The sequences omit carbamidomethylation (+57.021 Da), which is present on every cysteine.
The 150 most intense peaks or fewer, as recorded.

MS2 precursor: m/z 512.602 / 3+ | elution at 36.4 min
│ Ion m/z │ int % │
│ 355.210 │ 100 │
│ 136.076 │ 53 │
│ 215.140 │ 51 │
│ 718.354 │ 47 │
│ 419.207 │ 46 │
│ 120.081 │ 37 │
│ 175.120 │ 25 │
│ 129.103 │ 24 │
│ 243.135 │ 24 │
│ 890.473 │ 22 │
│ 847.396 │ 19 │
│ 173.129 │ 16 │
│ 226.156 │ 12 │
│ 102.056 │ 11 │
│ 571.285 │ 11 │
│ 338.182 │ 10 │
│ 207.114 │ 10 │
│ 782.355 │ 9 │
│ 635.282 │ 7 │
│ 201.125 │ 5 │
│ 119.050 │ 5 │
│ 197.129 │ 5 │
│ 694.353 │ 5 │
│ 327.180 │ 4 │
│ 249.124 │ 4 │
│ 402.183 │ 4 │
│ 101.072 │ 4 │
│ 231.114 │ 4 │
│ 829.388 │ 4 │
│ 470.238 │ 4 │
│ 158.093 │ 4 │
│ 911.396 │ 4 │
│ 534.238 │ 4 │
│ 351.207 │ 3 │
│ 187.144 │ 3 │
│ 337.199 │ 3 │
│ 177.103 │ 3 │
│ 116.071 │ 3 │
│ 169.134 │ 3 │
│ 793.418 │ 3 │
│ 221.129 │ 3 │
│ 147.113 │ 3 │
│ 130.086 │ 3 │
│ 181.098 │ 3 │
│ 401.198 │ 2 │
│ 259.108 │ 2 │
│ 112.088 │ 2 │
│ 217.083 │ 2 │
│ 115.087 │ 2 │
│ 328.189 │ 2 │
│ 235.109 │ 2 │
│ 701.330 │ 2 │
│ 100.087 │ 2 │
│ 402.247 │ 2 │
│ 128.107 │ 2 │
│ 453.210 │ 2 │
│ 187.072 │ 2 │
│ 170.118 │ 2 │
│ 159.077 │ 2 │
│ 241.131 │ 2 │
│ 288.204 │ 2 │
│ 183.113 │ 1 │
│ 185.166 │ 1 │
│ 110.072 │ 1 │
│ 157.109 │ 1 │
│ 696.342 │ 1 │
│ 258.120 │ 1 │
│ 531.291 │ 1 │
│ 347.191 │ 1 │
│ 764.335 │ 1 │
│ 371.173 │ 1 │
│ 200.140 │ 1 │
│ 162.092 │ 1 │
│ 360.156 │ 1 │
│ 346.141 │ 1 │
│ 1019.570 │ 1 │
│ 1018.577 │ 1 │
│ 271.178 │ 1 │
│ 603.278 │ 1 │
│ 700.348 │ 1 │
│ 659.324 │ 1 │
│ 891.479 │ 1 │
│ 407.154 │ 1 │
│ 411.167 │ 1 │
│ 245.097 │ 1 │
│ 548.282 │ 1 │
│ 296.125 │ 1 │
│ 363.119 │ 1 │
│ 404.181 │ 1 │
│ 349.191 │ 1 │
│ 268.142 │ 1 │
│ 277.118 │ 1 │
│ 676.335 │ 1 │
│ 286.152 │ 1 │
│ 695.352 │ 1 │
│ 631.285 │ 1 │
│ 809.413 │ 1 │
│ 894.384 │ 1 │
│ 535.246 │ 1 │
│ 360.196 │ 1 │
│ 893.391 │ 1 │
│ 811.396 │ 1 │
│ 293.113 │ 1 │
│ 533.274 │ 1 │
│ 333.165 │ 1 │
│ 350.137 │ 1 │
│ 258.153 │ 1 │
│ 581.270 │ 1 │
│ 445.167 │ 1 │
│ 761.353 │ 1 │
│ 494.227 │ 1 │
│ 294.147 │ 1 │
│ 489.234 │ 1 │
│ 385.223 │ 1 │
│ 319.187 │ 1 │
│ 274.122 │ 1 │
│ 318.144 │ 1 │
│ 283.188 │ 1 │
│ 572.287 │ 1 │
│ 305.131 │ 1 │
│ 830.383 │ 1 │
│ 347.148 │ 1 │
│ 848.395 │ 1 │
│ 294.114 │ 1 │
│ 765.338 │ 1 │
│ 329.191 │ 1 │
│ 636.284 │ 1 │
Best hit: YADAPKPVYENLR
Certainty: 0.99
Modified residues: none
Chemical formula: C70H106N18O21
Calculated monoisotopic mass: 1534.7780 Da
Explained intensity: 21%
Bond coverage: 10 of 12
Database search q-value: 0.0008
Precursor neutral mass: 1534.784 Da
Labelled peaks: 136.076 = immonium Y, 175.120 = y1, 890.473 = y7, 102.056 = immonium E, 207.114 = a2, 694.353 = y5, 158.093 = y1-NH3, 793.418 = y6, 112.088 = immonium R-NH3, 235.109 = b2, 402.247 = y3, 288.204 = y2, 157.109 = y1-H2O, 531.291 = y4, 1018.577 = y8, 271.178 = y2-NH3, 891.479 = y7 isotope, 695.352 = y5 isotope, 350.137 = b3, 385.223 = y3-NH3
Further peaks fit a co-eluting peptide: IEFTDPM(+15.99)R (2+), giving 243.135 = b2, 419.207 = y3, 534.238 = y4, 635.282 = y5, 782.355 = y6, 911.396 = y7

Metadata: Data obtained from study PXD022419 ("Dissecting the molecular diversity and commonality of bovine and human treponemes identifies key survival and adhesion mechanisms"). Sample details: organism: Treponema sp. T19; material: cell pellet. Proteins were subjected to digestion with trypsin. Instrument | Q Exactive.